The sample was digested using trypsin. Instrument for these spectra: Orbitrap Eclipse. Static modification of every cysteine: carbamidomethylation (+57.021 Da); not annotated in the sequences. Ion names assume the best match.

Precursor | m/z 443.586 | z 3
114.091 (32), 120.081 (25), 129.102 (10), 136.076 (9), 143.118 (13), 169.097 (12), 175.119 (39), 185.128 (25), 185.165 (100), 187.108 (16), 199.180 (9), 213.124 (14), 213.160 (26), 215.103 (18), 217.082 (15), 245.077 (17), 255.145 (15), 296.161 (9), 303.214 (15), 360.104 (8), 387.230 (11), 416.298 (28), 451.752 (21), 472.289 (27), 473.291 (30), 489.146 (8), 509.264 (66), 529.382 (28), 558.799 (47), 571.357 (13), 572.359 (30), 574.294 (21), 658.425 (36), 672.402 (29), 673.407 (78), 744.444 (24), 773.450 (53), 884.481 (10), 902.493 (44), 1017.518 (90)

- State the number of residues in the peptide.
  Number of residues: 11.

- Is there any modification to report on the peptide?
  No, nothing to report.

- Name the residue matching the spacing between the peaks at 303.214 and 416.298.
  Spacing 113.084 -> leucine or isoleucine (L/I), residue mass 113.084.

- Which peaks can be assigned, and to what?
  m/z 175.12: y1
m/z 303.21: y2
m/z 416.30: y3
m/z 529.38: y4
m/z 658.43: y5
m/z 773.45: y6
m/z 387.23: y6²⁺
m/z 902.49: y7
m/z 451.75: y7²⁺
m/z 1017.52: y8
m/z 509.26: y8²⁺
m/z 558.80: y9²⁺
m/z 213.16: b2
m/z 884.48: y7-H2O
m/z 185.17: a2
m/z 187.11: internal-VD-CO
m/z 215.10: internal-VD
m/z 217.08: internal-DE-CO
m/z 245.08: internal-DE
m/z 360.10: internal-DED
m/z 489.15: internal-DEDE

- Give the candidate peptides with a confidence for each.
  - VLVDEDEILKR, probability 0.99